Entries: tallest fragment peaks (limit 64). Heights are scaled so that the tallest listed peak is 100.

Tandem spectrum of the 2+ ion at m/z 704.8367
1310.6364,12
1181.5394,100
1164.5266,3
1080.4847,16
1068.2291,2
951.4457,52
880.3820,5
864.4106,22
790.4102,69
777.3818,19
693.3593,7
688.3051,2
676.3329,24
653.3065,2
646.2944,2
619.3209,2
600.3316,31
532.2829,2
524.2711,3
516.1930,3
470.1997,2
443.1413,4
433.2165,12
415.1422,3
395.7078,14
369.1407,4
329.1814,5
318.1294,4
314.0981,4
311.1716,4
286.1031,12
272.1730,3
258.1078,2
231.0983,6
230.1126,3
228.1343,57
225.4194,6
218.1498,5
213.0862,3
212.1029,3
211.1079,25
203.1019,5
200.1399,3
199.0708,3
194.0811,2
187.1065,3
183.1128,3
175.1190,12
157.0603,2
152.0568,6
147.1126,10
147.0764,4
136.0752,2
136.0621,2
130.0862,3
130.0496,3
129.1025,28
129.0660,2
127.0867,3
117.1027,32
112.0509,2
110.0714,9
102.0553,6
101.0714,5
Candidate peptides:
1. VQTESSTGSVGSNR (prob. 0.99)
PTMs: none | Formula: C54H93N19O25 | Error: -0.1 ppm | Cleavages seen: 10 of 13 | Source protein: Protein pelota homolog (Pelo, Q80X73) | Species: Mus musculus
Peak identities:
1181.5394	y12
228.1343	b2
951.4457	y10
211.1079	b2-NH3
676.3329	y7
864.4106	y9
777.3818	y8
1080.4847	y11
433.2165	y4
175.1190	y1
102.0553	Imm-E
231.0983	int. TE
101.0714	Imm-Q
329.1814	b3
203.1019	int. TE-CO
311.1716	b3-H2O
318.1294	int. TES
213.0862	int. TE-H2O
1164.5266	y12-NH3
187.1065	int. SV
212.1029	int. QT-H2O
230.1126	int. QT
200.1399	a2
646.2944	y13-H2O^2
619.3209	y6
532.2829	y5

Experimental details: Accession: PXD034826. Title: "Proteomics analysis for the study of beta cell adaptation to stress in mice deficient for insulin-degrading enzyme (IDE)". Taxonomy: Mus musculus. The peptides result from digestion with trypsin. The instrument was timsTOF. Processing: isotope clusters collapsed and converted to charge 1; other peaks left as measured.